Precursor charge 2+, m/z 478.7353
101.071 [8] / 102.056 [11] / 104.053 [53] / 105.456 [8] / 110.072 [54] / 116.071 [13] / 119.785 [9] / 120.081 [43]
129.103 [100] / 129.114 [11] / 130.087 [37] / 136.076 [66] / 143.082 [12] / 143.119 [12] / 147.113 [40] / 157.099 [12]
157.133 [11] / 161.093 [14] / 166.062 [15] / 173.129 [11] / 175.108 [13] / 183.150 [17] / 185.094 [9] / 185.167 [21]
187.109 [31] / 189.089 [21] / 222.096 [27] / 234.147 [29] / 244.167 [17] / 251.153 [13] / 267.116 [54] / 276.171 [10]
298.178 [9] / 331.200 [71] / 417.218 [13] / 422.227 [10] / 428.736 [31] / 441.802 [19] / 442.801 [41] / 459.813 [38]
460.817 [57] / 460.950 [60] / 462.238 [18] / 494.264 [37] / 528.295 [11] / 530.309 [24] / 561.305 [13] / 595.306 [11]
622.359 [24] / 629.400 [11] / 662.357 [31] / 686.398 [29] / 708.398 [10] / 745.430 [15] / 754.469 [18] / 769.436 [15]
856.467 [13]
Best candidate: MYSLMPSK
P(correct): 0.98
Modified residues: none; Molecular formula: C42H69N9O12S2; Theoretical neutral mass: 955.4507 Da; Explained intensity: 35%; Cleavages seen: 5 of 7; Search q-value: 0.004; Source protein: Sigma-like sequence protein 1, mitochondrial (SLS1, P42900); Residues: 248-255; Order not fixed by the main ion series: M1-Y2, S3-L4
Marked peaks:
  129.103 y1-H2O
  331.200 y3
  136.076 immonium Y
  267.116 a2
  104.053 immonium M
  147.113 y1
  130.087 y1-NH3
  662.357 y6
  234.147 y2
  462.238 y4

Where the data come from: In terms of species, the sample is from Saccharomyces cerevisiae. Experimental condition: material: mitochondria; genotype: wild type; method: Orbitrap Exploris 480, DDA positive mode. The proteins underwent trypsin digestion. Fragmentation was carried out by HCD.